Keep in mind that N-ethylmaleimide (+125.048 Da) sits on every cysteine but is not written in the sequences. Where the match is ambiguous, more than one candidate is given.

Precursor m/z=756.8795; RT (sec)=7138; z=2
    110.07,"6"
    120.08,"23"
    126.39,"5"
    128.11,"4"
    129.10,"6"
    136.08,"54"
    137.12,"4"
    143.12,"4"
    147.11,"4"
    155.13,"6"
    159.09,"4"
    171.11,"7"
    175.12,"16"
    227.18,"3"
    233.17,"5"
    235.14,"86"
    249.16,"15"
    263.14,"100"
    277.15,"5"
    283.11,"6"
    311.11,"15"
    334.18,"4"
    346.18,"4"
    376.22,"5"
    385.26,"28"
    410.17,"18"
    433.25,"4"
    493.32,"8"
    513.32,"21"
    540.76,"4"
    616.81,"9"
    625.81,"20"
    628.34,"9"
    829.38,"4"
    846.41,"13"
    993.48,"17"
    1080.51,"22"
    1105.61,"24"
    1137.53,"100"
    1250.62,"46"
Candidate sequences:
- VYIGSFW[Dioxidation]DQPLR 0.90
Formula: C71H101N17O20
Calculated monoisotopic mass: 1511.7409 Da
Error: +2.4 ppm
Share of listed intensity explained: 84%
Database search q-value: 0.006
Protein: AT21416p (Past1, Q8T8W3)
Protein's organism: Drosophila melanogaster
Precursor neutral mass: 1511.744 Da
Order not fixed by the main ion series: V1-Y2, P10-L11
Annotated peaks:
y1 +R	175.12
y3 +PL	385.26
y4 +Q	513.32
y5 +D	628.34
y6 +W[Dioxidation]	846.41
y7 +F	993.48
y8 +S	1080.51
y8 2+	540.76
y9 +G	1137.53
y10 +I	1250.62
y10 2+	625.81
b2 +VY	263.14
b3 +I	376.22
b4 +G	433.25
y6-NH3	829.38
y10-H2O 2+	616.81
a2	235.14
internal IG-CO	143.12
internal IG	171.11
internal YI-CO	249.16
internal YI	277.15
internal YIG	334.18
imm F	120.08
imm Y	136.08
imm W	159.09

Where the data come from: Origin (species): Drosophila melanogaster. Experimental condition: strain: S2R+; material: cells; silac mix: Hakai knockdown (heavy) vs lacZ control knockdown (light), forward. enzyme=trypsin. Fragmentation was carried out by HCD, with Q Exactive Plus as the instrument.